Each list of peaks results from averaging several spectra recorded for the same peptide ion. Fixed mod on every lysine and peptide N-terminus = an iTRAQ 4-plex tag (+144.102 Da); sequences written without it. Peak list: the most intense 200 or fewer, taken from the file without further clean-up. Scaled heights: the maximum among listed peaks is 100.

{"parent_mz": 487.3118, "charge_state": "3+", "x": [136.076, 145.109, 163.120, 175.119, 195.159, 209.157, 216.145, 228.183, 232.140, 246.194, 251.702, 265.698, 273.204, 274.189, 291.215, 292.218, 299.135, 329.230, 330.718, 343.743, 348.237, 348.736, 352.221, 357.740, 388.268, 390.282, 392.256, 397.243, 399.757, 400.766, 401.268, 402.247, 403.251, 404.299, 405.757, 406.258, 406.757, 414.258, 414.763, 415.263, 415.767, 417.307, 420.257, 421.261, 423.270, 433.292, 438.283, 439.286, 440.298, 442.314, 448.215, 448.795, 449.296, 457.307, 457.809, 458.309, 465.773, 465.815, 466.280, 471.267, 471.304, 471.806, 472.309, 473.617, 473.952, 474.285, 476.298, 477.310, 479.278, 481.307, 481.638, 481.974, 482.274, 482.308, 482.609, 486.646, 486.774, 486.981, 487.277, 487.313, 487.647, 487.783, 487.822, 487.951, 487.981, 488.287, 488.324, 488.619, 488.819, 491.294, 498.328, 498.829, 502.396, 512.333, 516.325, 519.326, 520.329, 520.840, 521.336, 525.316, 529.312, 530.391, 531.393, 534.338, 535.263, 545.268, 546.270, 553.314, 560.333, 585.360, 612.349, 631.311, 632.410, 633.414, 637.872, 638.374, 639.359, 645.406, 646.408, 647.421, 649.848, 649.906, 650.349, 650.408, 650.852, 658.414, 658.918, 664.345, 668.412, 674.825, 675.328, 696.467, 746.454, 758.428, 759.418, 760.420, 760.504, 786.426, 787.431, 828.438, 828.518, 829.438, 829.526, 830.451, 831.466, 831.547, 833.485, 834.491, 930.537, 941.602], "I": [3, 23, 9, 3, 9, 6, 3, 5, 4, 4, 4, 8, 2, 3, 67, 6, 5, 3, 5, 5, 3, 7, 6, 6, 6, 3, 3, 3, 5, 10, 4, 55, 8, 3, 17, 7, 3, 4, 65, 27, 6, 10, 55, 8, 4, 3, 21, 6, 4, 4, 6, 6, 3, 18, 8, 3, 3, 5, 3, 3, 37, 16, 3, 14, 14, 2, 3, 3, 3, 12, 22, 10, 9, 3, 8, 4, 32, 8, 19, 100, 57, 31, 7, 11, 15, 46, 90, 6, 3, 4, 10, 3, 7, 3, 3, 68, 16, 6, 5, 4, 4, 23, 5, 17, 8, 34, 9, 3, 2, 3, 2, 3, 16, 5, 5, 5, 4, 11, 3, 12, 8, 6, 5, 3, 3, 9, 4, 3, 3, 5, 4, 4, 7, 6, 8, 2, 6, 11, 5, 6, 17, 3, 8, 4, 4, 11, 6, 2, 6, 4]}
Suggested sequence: KIPSNLVEK
Confidence: confident, 99%
Mods: only the fixed ones | Monoisotopic mass: 1458.9135 Da | Matched intensity: 52% | Bonds covered: 8 of 8 | Residues whose order the peaks leave open: none
Labelled peaks: precursor+++ (487.313), y3 (519.326), y1 (291.215), b5++ (414.763), precursor+++ isotope (487.647), y2 (420.257), y2-H2O (402.247), b6++ (471.304), b5++ isotope (415.263), b2 (530.391), tag ion (145.109), precursor-NH3+++ (481.638), b5-H2O++ (405.757), b5 (828.518), y3 isotope (520.329), y4 (632.410), b6++ isotope (471.806), precursor-H2O+++ (481.307), precursor-NH3+++ isotope (481.974), b1 (417.307), b5 isotope (829.526), b2++ (265.698), y2 isotope (421.261), y2-H2O isotope (403.251), a2 (502.396), b4-H2O++ (348.736), b5-H2O++ isotope (406.258), y5 (746.454), y1 isotope (292.218), b1++ (209.157), b7++ (520.840), y6 (833.485), b5++ 2nd isotope (415.767), b4++ (357.740), y7 (930.537), b7++ isotope (521.336), y4 isotope (633.414), b2 isotope (531.393), internal-PSN (299.135), b4-H2O (696.467), b6 (941.602), y7++ (465.773), y1-NH3 (274.189), y7++ isotope (466.280), precursor-NH3+++ 2nd isotope (482.308), b8++ (585.360), b6++ 2nd isotope (472.309), b5-H2O++ 2nd isotope (406.757), y6 isotope (834.491), y1-H2O (273.204)

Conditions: Species sampled: Plasmodium falciparum. MS2 fragmentation method: HCD.